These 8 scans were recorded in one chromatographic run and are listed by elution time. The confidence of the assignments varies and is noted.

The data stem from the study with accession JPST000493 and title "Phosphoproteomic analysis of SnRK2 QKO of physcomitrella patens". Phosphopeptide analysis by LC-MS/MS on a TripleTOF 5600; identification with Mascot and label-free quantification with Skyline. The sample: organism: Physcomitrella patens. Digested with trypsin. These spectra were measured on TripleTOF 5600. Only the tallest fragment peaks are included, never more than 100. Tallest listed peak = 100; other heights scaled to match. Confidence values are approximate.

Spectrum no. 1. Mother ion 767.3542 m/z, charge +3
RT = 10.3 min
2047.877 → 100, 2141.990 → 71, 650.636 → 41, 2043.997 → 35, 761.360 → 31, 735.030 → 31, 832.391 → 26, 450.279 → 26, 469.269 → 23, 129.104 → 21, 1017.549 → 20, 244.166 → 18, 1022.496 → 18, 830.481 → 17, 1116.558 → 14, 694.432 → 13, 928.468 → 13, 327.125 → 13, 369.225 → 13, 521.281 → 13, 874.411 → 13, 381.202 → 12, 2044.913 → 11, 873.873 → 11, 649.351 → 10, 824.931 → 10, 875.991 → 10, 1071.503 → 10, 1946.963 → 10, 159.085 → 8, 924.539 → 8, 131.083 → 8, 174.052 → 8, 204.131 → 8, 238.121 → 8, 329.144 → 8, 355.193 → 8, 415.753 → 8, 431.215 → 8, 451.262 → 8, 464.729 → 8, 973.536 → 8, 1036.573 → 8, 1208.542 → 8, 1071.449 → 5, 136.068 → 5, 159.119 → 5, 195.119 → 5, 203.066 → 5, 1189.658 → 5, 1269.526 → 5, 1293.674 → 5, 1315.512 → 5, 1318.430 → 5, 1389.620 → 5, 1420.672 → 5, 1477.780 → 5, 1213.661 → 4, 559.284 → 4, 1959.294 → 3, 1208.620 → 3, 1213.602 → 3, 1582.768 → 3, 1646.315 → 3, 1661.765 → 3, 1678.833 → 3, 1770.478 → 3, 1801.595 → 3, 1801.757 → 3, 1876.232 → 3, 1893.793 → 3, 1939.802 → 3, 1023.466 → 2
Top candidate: GTPSLT[+79.9663]PRLT[+79.9663]PTGS[+79.9663]PKPQPK
Confidence: about even, 50%
Other candidates: GTPS[+79.9663]LTPRLT[+79.9663]PTGS[+79.9663]PKPQPK, less likely, 20%
The fragments leave the site open.
Fragment matches (first sequence): y18 (2141.990) | y18-H3PO4 (2043.997) | precursor-H2O^3 (761.360) | y14^2 (832.391) | y4 (469.269) | y1-H2O (129.104) | y2 (244.166) | y18-H3PO4^2 (1022.496) | y10 (1116.558) | y6 (694.432) | y17 (2044.913) | y18^2 (1071.503) | y17-H3PO4 (1946.963) | a2 (131.083) | b3-H2O (238.121) | y3-NH3 (355.193) | y7^2 (431.215)

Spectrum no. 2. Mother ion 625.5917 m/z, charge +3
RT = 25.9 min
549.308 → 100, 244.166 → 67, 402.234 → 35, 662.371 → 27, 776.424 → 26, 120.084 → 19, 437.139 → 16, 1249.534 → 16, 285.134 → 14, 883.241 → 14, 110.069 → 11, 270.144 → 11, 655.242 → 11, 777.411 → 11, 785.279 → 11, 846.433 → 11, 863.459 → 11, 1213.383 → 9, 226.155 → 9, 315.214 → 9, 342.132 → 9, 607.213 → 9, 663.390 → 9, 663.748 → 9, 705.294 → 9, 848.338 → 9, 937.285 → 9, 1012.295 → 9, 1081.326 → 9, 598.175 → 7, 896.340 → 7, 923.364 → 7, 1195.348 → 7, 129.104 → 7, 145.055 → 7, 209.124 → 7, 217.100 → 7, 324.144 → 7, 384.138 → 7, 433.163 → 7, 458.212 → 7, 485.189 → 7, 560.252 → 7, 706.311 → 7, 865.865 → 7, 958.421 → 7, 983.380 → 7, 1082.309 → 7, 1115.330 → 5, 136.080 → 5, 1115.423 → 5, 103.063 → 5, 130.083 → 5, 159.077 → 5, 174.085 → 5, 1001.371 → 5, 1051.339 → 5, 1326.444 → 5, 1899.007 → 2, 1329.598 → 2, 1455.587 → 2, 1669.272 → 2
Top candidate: GSGFHS[+79.9663]DDESNIFSAPK
Confidence: more likely than not, 75%
Other candidates: GS[+79.9663]GFHSDDESNIFSAPK, less likely, 25%
The fragments leave the site open.
Fragment matches (first sequence): y5 (549.308) | y2 (244.166) | y4 (402.234) | y7 (776.424) | internal FH (285.134) | imm. H (110.069) | b8-H3PO4 (785.279) | y8-NH3 (846.433) | y8 (863.459) | b11 (1213.383) | y2-H2O (226.155) | b12^2 (663.748) | b9 (1012.295) | b10-H2O (1081.326) | b11-H2O (1195.348) | y15^2 (865.865) | b11-H3PO4 (1115.423) | internal SA (159.077) | a3 (174.085) | b10-H3PO4 (1001.371) | b12 (1326.444)

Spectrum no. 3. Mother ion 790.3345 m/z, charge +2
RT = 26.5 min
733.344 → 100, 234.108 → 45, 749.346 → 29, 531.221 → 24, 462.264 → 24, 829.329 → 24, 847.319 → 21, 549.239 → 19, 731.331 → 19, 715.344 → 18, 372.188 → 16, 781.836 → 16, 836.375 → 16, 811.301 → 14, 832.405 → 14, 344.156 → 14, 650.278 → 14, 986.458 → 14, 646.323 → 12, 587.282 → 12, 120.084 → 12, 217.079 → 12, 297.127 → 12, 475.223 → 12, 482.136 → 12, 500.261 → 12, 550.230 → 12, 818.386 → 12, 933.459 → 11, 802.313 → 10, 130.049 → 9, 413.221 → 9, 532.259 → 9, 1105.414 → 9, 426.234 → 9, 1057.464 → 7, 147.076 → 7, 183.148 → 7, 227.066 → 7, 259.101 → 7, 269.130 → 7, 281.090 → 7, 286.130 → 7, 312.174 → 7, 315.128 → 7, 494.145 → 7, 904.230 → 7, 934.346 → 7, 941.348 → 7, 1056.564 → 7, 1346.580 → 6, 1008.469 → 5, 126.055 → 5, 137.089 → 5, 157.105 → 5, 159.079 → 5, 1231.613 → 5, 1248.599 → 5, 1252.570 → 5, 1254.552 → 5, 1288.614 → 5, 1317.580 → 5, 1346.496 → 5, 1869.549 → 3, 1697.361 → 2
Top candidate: SASS[+79.9663]SFTVSGNLQSQ
Confidence: about even, 40%
Other candidates: SAS[+79.9663]SSFTVSGNLQSQ, less likely, 25%; SASSS[+79.9663]FTVSGNLQSQ, less likely, 20%; S[+79.9663]ASSSFTVSGNLQSQ, less likely, 15%
The fragments leave the site open.
Fragment matches (first sequence): y7 (733.344) | y2 (234.108) | b8-H3PO4 (749.346) | b8 (847.319) | y7-H2O (715.344) | internal SGNL (372.188) | b9-H3PO4 (836.375) | y8 (832.405) | y3-H2O (344.156) | b7-H3PO4 (650.278) | y6 (646.323) | imm. F (120.084) | y2-NH3 (217.079) | y9 (933.459) | y1-NH3 (130.049) | b11 (1105.414) | y1 (147.076) | internal SGN (259.101) | b4-H3PO4 (315.128) | b9 (934.346) | b2 (159.079) | b13-H3PO4 (1248.599)

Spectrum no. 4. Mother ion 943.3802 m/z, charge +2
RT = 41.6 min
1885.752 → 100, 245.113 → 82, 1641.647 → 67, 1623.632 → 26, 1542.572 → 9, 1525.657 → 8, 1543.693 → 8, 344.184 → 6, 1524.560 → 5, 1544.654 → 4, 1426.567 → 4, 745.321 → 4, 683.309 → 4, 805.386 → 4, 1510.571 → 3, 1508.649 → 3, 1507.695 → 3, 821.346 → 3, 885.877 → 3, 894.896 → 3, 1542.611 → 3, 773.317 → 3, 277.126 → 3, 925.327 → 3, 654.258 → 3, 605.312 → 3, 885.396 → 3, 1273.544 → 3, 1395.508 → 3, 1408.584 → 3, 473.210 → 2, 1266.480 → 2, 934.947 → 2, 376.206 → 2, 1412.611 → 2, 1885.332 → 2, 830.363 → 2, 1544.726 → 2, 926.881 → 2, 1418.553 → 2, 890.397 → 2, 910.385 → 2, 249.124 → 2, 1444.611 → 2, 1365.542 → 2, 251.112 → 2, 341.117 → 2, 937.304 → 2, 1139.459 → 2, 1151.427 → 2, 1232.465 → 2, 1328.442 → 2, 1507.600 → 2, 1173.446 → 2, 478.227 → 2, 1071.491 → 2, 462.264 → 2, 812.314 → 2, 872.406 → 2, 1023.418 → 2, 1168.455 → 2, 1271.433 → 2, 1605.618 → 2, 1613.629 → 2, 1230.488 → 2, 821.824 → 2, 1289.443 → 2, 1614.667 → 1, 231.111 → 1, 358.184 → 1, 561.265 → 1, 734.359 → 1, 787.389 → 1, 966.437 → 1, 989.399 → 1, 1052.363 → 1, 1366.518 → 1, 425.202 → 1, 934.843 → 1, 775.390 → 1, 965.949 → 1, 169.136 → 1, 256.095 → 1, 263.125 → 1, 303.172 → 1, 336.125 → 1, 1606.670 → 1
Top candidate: EFVDYS[+79.9663]SEHDGPVVPE
Confidence: about even, 50%
Other candidates: EFVDYSS[+79.9663]EHDGPVVPE, less likely, 15%
The fragments leave the site open.
Fragment matches (first sequence): precursor (1885.752) | y2 (245.113) | b14 (1641.647) | b14-H2O (1623.632) | b13 (1542.572) | b14-H3PO4 (1543.693) | y3 (344.184) | b13-H2O (1524.560) | y13 (1510.571) | b4-H2O (473.210) | y13-H3PO4 (1412.611) | a2 (249.124) | b13-H3PO4 (1444.611) | y11 (1232.465) | b11-H2O (1328.442) | b14-H2O^2 (812.314) | b10-H2O (1271.433) | b10 (1289.443) | y8^2 (425.202)

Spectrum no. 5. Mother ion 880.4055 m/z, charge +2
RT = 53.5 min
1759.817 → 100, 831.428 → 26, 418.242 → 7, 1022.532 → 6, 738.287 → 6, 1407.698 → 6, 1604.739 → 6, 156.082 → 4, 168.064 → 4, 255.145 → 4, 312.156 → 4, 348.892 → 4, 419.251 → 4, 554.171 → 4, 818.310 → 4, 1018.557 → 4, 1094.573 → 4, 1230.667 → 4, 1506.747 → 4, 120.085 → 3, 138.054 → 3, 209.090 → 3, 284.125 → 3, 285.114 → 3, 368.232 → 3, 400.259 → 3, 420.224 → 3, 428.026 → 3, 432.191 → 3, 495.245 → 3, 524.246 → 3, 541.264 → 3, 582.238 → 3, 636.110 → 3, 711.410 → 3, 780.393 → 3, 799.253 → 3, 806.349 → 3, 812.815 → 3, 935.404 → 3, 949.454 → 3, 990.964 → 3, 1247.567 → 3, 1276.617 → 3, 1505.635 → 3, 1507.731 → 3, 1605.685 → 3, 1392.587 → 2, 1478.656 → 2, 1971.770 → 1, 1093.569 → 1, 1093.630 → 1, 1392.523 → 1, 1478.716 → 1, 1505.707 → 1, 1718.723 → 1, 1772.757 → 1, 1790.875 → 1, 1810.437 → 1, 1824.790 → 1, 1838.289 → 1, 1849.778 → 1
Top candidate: S[+79.9663]QSFHAPVDETLIVH
Confidence: highly likely, 95%
Other candidates: none close
Explained intensity: 57%
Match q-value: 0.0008
Termini: one end was not made by the enzyme
Fragment matches: precursor (1759.817) | precursor-H3PO4^2 (831.428) | y9 (1022.532) | b13-H3PO4 (1407.698) | b14 (1604.739) | y2 (255.145) | internal PVD (312.156) | y11 (1230.667) | b14-H3PO4 (1506.747) | b3-H3PO4 (285.114) | y3 (368.232) | b4-H3PO4 (432.191) | y6 (711.410) | b12 (1392.587) | y10 (1093.569)

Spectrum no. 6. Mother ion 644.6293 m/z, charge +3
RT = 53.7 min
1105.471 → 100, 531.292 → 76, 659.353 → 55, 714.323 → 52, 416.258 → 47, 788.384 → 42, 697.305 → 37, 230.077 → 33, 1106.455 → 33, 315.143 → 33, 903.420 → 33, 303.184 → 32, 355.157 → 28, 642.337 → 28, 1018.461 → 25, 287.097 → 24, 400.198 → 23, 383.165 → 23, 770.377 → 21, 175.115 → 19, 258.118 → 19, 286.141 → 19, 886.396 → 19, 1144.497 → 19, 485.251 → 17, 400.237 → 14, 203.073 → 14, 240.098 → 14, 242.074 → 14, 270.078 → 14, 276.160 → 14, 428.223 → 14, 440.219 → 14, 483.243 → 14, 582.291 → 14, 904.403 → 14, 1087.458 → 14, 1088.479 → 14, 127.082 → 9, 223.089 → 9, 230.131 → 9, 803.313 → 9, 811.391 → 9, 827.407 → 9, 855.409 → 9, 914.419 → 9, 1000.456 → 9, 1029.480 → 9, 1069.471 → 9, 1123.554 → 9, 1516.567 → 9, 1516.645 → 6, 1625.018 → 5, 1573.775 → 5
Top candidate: WAGLGNDISDDQ[+0.9840]QDIQR
Confidence: highly likely, 95%
Other candidates: none close
Explained intensity: 61%
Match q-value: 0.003
Fragment matches: y9 (1105.471) | y4 (531.292) | y5 (659.353) | b7 (714.323) | y3 (416.258) | y6 (788.384) | b7-NH3 (697.305) | internal ND (230.077) | b3 (315.143) | y7 (903.420) | y8 (1018.461) | internal GND (287.097) | y6-H2O (770.377) | y7-NH3 (886.396) | b11 (1144.497) | b5 (485.251) | a4 (400.237) | b4 (428.223) | y9-H2O (1087.458) | a2 (230.131) | b8 (827.407) | b9 (914.419) | b10 (1029.480) | b14 (1516.645)

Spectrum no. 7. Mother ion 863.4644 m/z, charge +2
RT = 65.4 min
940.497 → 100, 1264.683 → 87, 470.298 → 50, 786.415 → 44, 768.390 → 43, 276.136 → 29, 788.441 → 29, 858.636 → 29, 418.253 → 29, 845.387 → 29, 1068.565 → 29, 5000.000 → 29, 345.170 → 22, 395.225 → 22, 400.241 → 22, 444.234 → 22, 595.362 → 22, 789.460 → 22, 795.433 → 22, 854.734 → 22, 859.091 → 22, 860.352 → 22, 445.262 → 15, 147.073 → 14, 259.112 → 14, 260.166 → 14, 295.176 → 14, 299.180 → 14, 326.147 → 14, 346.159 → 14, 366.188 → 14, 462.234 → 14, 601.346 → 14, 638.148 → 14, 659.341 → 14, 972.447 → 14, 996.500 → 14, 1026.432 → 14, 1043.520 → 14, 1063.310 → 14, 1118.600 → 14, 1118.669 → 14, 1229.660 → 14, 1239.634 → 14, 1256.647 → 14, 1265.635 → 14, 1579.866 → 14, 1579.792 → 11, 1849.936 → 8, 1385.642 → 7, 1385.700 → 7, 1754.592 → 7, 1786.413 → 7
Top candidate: FQSVPVQPGQTSPLLQ
Confidence: highly likely, 85%
Other candidates: none close
Explained intensity: 43%
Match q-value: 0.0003
Termini: one end was not made by the enzyme
Fragment matches: b9 (940.497) | y12 (1264.683) | y4 (470.298) | b7 (786.415) | b7-H2O (768.390) | b2 (276.136) | b10 (1068.565) | b4-H2O (444.234) | b2-NH3 (259.112) | y2 (260.166) | b4 (462.234) | b12-NH3 (1239.634) | b12 (1256.647) | b15 (1579.866)

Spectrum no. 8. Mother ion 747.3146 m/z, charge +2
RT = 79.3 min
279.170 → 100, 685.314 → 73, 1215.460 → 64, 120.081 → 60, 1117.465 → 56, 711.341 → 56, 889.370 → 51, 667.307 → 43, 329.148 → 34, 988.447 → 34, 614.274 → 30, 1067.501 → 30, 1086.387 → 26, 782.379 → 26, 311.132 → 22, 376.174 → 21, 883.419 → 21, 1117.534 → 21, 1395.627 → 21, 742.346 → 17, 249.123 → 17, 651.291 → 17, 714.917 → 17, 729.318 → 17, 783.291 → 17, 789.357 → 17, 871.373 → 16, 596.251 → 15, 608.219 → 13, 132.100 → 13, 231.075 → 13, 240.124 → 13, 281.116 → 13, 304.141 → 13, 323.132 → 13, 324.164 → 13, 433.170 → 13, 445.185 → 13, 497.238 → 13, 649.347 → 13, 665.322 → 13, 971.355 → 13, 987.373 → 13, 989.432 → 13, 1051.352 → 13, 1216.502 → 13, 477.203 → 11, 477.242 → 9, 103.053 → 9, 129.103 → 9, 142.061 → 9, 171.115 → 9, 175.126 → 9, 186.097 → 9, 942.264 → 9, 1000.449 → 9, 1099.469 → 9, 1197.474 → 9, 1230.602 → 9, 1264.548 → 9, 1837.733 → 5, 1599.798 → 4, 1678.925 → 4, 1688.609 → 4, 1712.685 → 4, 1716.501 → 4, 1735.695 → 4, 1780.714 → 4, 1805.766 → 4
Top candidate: TASS[+79.9663]PSTAGM[+15.9949]VEFL
Confidence: about even, 50%
Other candidates: T[+79.9663]ASSPSTAGM[+15.9949]VEFL, about even, 45%; TAS[+79.9663]SPSTAGM[+15.9949]VEFL, less likely, 5%
The fragments leave the site open.
Fragment matches (first sequence): y2 (279.170) | b8-H3PO4 (685.314) | b12 (1215.460) | imm. F (120.081) | b12-H3PO4 (1117.465) | y6 (711.341) | b10-H3PO4 (889.370) | b4-H3PO4 (329.148) | b11-H3PO4 (988.447) | b7-H3PO4 (614.274) | y10 (1067.501) | y7 (782.379) | y8 (883.419) | b9-H3PO4 (742.346) | b8 (783.291) | y1 (132.100) | y11-H2O (1216.502) | b13-H3PO4 (1264.548)